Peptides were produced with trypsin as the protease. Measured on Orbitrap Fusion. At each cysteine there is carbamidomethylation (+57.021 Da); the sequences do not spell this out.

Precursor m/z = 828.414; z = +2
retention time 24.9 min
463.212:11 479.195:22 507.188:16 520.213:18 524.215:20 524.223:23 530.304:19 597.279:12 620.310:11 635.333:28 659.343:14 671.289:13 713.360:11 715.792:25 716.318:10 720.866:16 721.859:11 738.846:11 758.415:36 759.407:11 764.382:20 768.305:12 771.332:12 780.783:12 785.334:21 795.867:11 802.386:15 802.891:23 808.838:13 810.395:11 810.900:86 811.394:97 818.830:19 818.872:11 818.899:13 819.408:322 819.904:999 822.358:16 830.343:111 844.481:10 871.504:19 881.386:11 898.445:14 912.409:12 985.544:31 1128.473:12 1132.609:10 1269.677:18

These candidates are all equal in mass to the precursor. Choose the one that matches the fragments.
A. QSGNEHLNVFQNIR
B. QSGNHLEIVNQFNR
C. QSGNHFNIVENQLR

It is C, QSGNHFNIVENQLR. b and y ions that find a matching peak: 5 for A, 6 for B and 13 for C.

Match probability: 99%
Peak annotations:
| m/z | ion |
|---|---|
| 507.19 | b(5)-NH3 |
| 524.22 | b(5) |
| 530.30 | y(4) |
| 635.33 | y(10)^2 |
| 659.34 | y(5) |
| 671.29 | b(6) |
| 720.87 | y(12)^2 |
| 758.42 | y(6) |
| 764.38 | y(13)^2 |
| 768.31 | b(7)-NH3 |
| 785.33 | b(7) |
| 819.41 | p-H2O^2 |
| 819.90 | p-NH3^2 |
| 871.50 | y(7) |
| 881.39 | b(8)-NH3 |
| 985.54 | y(8) |
| 1132.61 | y(9) |
| 1269.68 | y(10) |